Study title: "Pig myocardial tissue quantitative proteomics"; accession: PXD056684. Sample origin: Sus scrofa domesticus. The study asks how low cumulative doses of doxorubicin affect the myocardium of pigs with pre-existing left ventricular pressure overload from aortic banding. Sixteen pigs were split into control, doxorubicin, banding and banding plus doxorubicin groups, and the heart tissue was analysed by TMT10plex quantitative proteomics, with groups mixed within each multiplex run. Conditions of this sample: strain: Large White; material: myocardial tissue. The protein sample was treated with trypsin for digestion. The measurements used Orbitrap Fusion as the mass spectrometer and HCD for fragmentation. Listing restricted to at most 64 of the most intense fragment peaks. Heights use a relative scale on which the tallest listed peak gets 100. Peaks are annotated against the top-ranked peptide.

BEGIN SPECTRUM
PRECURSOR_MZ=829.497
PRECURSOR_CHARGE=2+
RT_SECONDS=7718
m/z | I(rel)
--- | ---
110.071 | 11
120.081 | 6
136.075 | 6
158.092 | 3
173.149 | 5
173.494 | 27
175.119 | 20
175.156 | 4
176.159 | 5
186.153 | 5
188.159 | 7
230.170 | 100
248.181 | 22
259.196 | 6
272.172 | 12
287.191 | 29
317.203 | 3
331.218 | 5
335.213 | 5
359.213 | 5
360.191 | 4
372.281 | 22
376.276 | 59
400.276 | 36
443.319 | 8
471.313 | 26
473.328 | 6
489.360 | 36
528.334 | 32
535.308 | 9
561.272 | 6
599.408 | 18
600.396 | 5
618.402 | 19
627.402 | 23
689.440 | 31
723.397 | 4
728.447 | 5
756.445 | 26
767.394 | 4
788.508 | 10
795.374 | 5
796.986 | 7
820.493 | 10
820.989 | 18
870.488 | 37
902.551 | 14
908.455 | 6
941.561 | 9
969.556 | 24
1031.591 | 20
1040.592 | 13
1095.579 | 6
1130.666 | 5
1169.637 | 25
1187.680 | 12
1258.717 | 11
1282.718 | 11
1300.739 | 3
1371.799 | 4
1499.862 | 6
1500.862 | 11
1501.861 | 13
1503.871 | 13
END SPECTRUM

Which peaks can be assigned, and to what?
376.276 -> y1 +K(tmt), 489.360 -> y2 +L, 618.402 -> y3 +E, 689.440 -> y4 +A, 788.508 -> y5 +V, 902.551 -> y6 +N, 1031.591 -> y7 +E, 1130.666 -> y8 +V, 1187.680 -> y9 +G, 1258.717 -> y10 +A, 1371.799 -> y11 +L, 287.191 -> b1 +(tmt)-G, 400.276 -> b2 +L, 471.313 -> b3 +A, 528.334 -> b4 +G, 627.402 -> b5 +V, 756.445 -> b6 +E, 870.488 -> b7 +N, 969.556 -> b8 +V, 1040.592 -> b9 +A, 1169.637 -> b10 +E, 1282.718 -> b11 +L, 600.396 -> y3-H2O, 259.196 -> a1, 372.281 -> a2, 443.319 -> a3, 599.408 -> a5, 728.447 -> a6, 941.561 -> a8, 820.493 -> p-H2O++, 820.989 -> p-NH3++, 230.170 -> cleaved tag

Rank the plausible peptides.
1) (tmt)-GLAGVENVAELK(tmt) [high]
Probable co-eluting peptide: (tmt)-SEDYALPVYVDR, 2+, precursor 828.43. Ions: 175.119 -> y1, 561.272 -> b3, 795.374 -> b5, 908.455 -> b6, 1095.579 -> y9